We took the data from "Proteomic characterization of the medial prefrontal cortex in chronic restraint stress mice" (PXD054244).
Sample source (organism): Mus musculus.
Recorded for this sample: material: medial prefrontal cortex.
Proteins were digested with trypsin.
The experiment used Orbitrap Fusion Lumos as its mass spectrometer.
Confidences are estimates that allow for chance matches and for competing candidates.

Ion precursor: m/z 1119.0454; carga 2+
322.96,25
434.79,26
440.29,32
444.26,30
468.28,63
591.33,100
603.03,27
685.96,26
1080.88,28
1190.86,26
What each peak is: 440.29 a1 | 444.26 y4 | 468.28 b1 | 591.33 y5
Sequence: (tmtpro)-YPDSMLGAMFGGDFPTAR (0.60)
Measured neutral mass: 2236.076 Da